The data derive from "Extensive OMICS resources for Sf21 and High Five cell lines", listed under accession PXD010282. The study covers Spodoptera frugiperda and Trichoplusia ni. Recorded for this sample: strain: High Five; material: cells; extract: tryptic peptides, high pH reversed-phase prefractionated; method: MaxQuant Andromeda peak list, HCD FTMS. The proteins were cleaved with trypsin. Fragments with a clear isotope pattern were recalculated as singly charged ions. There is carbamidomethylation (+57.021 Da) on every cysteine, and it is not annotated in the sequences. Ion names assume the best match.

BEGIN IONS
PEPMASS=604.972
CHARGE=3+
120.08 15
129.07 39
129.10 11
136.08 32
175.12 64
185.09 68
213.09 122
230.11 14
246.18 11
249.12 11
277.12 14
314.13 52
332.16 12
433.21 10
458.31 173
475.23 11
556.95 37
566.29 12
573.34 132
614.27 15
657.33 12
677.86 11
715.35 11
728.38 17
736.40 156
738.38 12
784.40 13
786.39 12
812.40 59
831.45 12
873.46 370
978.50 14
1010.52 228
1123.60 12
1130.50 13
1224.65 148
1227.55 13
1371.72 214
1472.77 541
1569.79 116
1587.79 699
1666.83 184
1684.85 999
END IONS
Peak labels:
1684.85: y14
1587.79: y13
1472.77: y12
873.46: y7
1010.52: y8
1371.72: y11
1666.83: y14-H2O
458.31: y4
736.40: y6
1224.65: y10
573.34: y5
213.09: PD internal
1569.79: y13-H2O
185.09: PD-CO internal
175.12: y1
314.13: PDT internal
129.07: b2
136.08: Y immonium
728.38: y12-NH3^2+
120.08: F immonium
1123.60: y9
249.12: TF internal
677.86: y11-NH3^2+
Best match: GAPDTFTLHHYN(+0.98)GLIR
Confidence: 90%
Close rivals: GAPDTFTLHHYN(+0.98)GLLR (10%)
Leucine and isoleucine cannot be told apart here.
Share of listed intensity explained: 93% | Precursor neutral mass: 1811.894 Da | Stretches of unproven order: G1-A2, G13-I15